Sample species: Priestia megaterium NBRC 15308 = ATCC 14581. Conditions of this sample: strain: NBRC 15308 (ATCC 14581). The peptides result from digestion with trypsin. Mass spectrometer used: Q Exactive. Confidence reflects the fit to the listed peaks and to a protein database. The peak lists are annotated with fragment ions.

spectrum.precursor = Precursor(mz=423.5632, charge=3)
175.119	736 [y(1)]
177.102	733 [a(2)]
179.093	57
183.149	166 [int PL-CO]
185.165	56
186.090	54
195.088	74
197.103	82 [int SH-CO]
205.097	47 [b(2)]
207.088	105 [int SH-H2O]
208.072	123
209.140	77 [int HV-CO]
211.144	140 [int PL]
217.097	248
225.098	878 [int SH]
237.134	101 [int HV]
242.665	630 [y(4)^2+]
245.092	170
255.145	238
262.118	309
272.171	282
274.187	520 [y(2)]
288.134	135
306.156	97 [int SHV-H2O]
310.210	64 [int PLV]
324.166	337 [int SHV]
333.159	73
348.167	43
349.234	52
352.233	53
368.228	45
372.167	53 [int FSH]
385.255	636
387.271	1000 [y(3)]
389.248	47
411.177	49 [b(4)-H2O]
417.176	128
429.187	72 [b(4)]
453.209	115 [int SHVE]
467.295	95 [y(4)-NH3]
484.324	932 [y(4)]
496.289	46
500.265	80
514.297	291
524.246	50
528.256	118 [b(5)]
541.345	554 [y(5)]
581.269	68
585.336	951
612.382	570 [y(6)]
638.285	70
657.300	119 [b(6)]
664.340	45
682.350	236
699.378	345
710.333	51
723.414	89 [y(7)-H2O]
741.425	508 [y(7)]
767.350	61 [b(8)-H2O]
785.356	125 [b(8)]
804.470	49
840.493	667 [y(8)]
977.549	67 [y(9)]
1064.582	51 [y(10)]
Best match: GFSHVEAGPLVR
Assignment confidence: confident
PTMs: none; Formula: C57H89N17O16; Theoretical neutral mass: 1267.6673 Da; Matched intensity: 66%; Cleavages seen: 10 of 11; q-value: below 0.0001; Taxon: Priestia megaterium; Stretches of unproven order: G1-F2
Likely co-fragmented peptide: FNAELPR [z=2] - 262.118 (b(2)), 272.171 (y(2)), 385.255 (y(3)), 514.297 (y(4)), 585.336 (y(5)), 699.378 (y(6))